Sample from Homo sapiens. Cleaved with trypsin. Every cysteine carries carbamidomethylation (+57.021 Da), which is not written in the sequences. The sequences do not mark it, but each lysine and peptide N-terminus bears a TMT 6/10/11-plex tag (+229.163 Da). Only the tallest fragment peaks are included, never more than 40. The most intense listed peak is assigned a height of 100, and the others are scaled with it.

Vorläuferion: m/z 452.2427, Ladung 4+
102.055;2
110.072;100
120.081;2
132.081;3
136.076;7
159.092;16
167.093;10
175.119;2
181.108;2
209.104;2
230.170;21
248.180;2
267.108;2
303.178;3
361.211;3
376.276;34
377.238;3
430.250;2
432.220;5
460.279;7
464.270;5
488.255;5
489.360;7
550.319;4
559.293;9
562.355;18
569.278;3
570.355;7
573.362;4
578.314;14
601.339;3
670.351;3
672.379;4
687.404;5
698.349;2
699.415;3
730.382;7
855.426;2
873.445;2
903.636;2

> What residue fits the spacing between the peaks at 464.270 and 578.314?
Subtraction gives 114.044, which matches the residue mass of asparagine (N) (114.043).

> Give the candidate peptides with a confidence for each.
{"FSNHTGYAHWK": "very high"}

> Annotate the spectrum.
376.28	y1
562.36	y2
699.42	y3
377.24	b1
464.27	b2
578.31	b3
873.45	b6
698.35	b4-NH3
855.43	b6-H2O
550.32	a3
181.11	AH-CO internal
209.10	AH internal
110.07	imm. H
120.08	imm. F
136.08	imm. Y
159.09	imm. W
230.17	tag ion

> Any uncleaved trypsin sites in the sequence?
No, none.

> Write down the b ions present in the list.
b1, b2, b3 and b6.

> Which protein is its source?
Pyridoxal kinase (PDXK, O00764), residues 43 to 53.

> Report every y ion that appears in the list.
y1, y2 and y3.